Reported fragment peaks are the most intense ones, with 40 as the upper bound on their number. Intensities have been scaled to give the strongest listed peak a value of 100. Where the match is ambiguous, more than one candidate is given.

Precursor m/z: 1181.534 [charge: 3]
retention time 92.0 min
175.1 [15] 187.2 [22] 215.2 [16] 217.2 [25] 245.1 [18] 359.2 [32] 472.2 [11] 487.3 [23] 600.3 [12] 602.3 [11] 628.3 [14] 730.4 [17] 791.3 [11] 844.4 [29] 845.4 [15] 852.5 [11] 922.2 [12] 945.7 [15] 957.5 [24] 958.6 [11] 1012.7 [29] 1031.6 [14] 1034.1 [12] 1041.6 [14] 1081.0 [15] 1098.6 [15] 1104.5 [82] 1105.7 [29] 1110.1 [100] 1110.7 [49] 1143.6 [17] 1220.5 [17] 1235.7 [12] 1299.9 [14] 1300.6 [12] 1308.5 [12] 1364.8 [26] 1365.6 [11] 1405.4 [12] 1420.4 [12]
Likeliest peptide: ITPFNLQEEMEEGHFDADGN[Deamidated]YFLNQDAQIR [long shot] or ITPFNLQEEMEEGHFDADGNYFLNQDAQIR picked at isotope +1 [long shot] or ITPFN[Deamidated]LQEEMEEGHFDADGNYFLNQDAQIR [long shot] or ITPFNLQEEMEEGHFDADGNYFLN[Deamidated]QDAQIR [long shot]
Measured neutral mass: 3541.580 Da
Fragment ions (first sequence): 175.1 (y1 +R), 487.3 (y4 +AQI), 602.3 (y5 +D), 730.4 (y6 +Q), 844.4 (y7 +N), 957.5 (y8 +L), 1104.5 (y9 +F), 1041.6 (y18²⁺), 1300.6 (y22²⁺), 1110.1 (y28³⁺), 215.2 (b2 +IT), 472.2 (b8²⁺), 1081.0 (b19²⁺), 187.2 (a2), 1364.8 (y11-H2O or y23²⁺), 845.4 (y7 isotope), 958.6 (y8 isotope)

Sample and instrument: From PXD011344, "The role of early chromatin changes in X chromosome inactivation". The sample is from Mus musculus. The sample: strain: TX1072 female embryonic stem cell line or derived clone; material: embryonic stem cell nuclear extract; extract: anti-FLAG immunoprecipitation, on-bead digest. Proteins were subjected to digestion with trypsin. The measurements used Orbitrap Fusion as the mass spectrometer and HCD for fragmentation. MS2 resolution: low (0.5 m/z tolerance).